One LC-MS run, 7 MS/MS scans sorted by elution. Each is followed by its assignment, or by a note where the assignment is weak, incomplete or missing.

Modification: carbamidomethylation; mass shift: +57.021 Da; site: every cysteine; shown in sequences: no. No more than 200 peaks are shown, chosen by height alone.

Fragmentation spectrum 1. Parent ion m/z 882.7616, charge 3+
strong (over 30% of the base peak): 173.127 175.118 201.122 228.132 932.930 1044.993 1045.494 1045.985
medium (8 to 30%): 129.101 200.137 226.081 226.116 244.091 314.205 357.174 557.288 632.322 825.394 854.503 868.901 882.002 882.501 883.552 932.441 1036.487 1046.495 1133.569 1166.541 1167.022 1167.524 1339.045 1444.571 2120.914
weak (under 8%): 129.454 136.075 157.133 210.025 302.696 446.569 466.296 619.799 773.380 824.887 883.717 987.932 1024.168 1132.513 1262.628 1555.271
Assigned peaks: 175.118 y1, 1262.628 y10, 824.887 y14^2, 932.441 y17^2, 1044.993 y19^2, 1166.541 y21^2, 201.122 b2, 314.205 b3, 557.288 b5, 1036.487 y19-17^2, 173.127 a2, 200.137 internal-LN-28, 226.081 internal-NE-18, 226.116 internal-PQ, 228.132 internal-LN, 244.091 internal-NE, 357.174 internal-LNE, 136.075 immonium Y, 825.394 y14^2 iso1, 1045.494 y19^2 iso1
Best match: SILNEPQGASAAEDSYENELPVRR via the M+1 peak, probability 90%

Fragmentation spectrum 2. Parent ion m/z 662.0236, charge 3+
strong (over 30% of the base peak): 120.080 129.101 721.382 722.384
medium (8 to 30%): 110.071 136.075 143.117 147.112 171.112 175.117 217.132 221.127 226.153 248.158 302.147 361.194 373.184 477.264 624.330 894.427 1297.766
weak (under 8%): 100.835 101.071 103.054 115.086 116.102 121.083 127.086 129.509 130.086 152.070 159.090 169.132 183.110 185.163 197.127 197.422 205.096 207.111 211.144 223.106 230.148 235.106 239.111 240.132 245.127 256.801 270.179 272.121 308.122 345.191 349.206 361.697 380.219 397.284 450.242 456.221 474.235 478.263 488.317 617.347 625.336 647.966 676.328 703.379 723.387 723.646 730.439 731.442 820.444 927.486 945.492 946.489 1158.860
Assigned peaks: 147.112 y1, 248.158 y2, 349.206 y3, 477.264 y5, 624.330 y6, 721.382 y7, 361.194 y7^2, 820.444 y8, 171.112 b2, 270.179 b3, 945.492 b9, 129.101 y1-18, 130.086 y1-17, 230.148 y2-18, 927.486 b9-18, 143.117 a2, 169.132 internal-VP-28, 197.127 internal-VP, 205.096 internal-FG, 207.111 internal-YA-28, 217.132 internal-PF-28, 226.153 internal-PK, 235.106 internal-YA, 245.127 internal-PF, 302.147 internal-PFG, 373.184 internal-PFGA, 676.328 internal-PKEYAS, 120.080 immonium F, 136.075 immonium Y, 121.083 immonium F iso1, 361.697 y7^2 iso1, 478.263 y5 iso1, 625.336 y6 iso1, 722.384 y7 iso1, 723.387 y7 iso2, 946.489 b9 iso1
Best match: LGVPKEYASFAVPFGATTK via the M+1 peak, probability 99%

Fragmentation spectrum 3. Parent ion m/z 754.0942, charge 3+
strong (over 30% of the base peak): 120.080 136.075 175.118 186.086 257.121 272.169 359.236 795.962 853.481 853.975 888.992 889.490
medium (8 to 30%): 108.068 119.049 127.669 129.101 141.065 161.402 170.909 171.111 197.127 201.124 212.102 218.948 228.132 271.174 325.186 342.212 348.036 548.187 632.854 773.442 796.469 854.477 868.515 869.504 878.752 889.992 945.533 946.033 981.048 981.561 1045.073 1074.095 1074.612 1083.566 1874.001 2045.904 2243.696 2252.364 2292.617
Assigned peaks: 175.118 y1, 359.236 y3, 868.515 y8, 853.481 y15^2, 888.992 y16^2, 945.533 y17^2, 981.048 y18^2, 1045.073 y20^2, 171.111 b2, 228.132 b3, 342.212 y3-17, 186.086 internal-GGA, 257.121 internal-GGAA, 325.186 internal-PVQ, 889.490 y16^2 iso1, 889.992 y16^2 iso2, 946.033 y17^2 iso1
Best match: IGGAALAPVQERLDVPVVDLAR via the M+1 peak, probability 90%

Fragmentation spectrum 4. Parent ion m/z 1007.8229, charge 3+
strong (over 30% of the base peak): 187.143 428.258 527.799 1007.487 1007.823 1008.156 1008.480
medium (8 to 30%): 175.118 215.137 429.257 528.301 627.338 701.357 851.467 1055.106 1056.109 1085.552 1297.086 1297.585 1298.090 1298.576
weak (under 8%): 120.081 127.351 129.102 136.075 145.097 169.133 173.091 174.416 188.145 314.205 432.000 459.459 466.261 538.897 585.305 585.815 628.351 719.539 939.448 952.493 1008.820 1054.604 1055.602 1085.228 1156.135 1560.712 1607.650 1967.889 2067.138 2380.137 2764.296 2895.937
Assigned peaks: 175.118 y1, 428.258 y4, 527.799 y9^2, 173.091 b2, 1297.086 b23^2, 145.097 a2, 1007.487 prec^3, 120.081 immonium F, 136.075 immonium Y, 429.257 y4 iso1, 528.301 y9^2 iso1, 1007.823 prec^3 iso1, 1008.156 prec^3 iso2, 1297.585 b23^2 iso1, 1298.090 b23^2 iso2
Best match: TAAELGFDDSRYAEIPDDIRELDPVGR via the M+1 peak, probability 60% / anything else, probability 40%

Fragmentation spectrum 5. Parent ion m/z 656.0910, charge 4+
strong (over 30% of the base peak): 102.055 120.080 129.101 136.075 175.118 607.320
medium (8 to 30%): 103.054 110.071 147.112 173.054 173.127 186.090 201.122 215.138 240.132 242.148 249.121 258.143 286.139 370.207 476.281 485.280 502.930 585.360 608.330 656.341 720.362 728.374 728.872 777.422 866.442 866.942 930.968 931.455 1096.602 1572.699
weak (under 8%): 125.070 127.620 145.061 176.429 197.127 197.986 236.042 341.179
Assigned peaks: 175.118 y1, 476.281 y4, 607.320 y5, 777.422 y7, 728.374 y12^2, 866.442 y14^2, 930.968 y15^2, 249.121 a2, 173.127 internal-SI-28, 201.122 internal-SI, 240.132 internal-EK-18, 258.143 internal-EK, 102.055 immonium E, 110.071 immonium H, 120.080 immonium F, 136.075 immonium Y, 728.872 y12^2 iso1, 866.942 y14^2 iso1
Best match: FEKELLEYLHRQEQGLMTSIR via the M+1 peak, probability 90%

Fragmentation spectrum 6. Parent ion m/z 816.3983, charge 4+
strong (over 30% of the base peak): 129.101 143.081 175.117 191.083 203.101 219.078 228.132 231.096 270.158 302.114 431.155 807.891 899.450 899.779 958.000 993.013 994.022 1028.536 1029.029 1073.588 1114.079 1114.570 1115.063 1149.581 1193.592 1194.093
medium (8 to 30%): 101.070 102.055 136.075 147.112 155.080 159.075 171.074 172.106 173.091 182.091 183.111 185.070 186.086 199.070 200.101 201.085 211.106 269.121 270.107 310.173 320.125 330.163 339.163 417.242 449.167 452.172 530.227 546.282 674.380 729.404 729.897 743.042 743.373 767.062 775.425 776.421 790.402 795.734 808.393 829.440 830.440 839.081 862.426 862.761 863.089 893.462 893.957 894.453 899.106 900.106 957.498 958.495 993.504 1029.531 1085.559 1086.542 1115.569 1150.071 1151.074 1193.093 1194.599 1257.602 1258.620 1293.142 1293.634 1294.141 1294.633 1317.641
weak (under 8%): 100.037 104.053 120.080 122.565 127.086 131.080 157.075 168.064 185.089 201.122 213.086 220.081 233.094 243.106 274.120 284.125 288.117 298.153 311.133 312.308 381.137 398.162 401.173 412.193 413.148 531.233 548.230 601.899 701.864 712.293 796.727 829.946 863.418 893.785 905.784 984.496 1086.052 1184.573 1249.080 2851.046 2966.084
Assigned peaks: 175.117 y1, 417.242 y3, 546.282 y4, 674.380 y5, 775.425 y6, 1073.588 y9, 729.404 y12^2, 829.440 y14^2, 893.462 y15^2, 957.498 y16^2, 993.013 y17^2, 1028.536 y18^2, 1085.559 y19^2, 1114.079 y20^2, 743.042 y20^3, 1149.581 y21^2, 1193.093 y22^2, 795.734 y22^3, 1257.602 y23^2, 1293.142 y24^2, 862.426 y24^3, 219.078 b2, 320.125 b3, 449.167 b4, 548.230 b5, 984.496 y17-17^2, 1184.573 y22-17^2, 302.114 b3-18, 431.155 b4-18, 530.227 b5-18, 191.083 a2, 243.106 internal-AGN, 270.107 internal-AES-18, 288.117 internal-AES, 330.163 internal-TEV, 101.070 immonium Q, 102.055 immonium E, 104.053 immonium M, 220.081 b2 iso1, 531.233 b5-18 iso1, 743.373 y20^3 iso1, 829.946 y14^2 iso1, 862.761 y24^3 iso1, 863.089 y24^3 iso2, 863.418 y24^3 iso3, 893.957 y15^2 iso1, 894.453 y15^2 iso2, 958.000 y16^2 iso1, 958.495 y16^2 iso2, 1029.029 y18^2 iso1, 1029.531 y18^2 iso2, 1086.052 y19^2 iso1, 1193.592 y22^2 iso1, 1194.093 y22^2 iso2, 1194.599 y22^2 iso3, 1293.634 y24^2 iso1, 1294.141 y24^2 iso2, 1294.633 y24^2 iso3
Best match: SMTEVQAESAGNAAQQAEREVGQLTKELER via the M+2 peak, probability 98%

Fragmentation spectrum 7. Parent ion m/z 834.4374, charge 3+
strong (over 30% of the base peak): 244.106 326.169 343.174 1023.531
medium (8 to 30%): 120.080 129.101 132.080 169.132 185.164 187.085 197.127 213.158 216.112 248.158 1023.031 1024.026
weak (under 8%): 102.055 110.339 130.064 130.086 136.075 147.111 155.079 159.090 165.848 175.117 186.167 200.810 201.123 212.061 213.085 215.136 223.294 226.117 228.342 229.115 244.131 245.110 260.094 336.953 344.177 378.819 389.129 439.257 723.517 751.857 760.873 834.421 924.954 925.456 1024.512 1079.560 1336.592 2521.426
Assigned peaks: 147.111 y1, 248.158 y2, 924.954 y15^2, 1023.031 y17^2, 1079.560 y18^2, 244.106 b2, 343.174 b3, 129.101 y1-18, 130.086 y1-17, 216.112 a2, 169.132 internal-PV-28, 185.164 internal-VI-28, 197.127 internal-PV, 201.123 internal-TV, 213.158 internal-VI, 215.136 internal-IT, 229.115 internal-VE, 326.169 internal-PVE, 344.177 internal-EIT, 102.055 immonium E, 120.080 immonium F, 136.075 immonium Y, 159.090 immonium W, 186.167 internal-VI-28 iso1, 245.110 b2 iso1, 925.456 y15^2 iso1, 1023.531 y17^2 iso1, 1024.026 y17^2 iso2
Best match: GWVIPVEITVYEDRSFTFITK via the M+1 peak, probability 90%

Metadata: The sample was prepared from Streptomyces coelicolor A3(2). Experimental condition: strain: A3(2); material: 70S ribosome fraction; genotype: wild type; treatment: untreated. Protein digestion was performed with trypsin. Acquisition details: instrument Q Exactive, fragmentation HCD.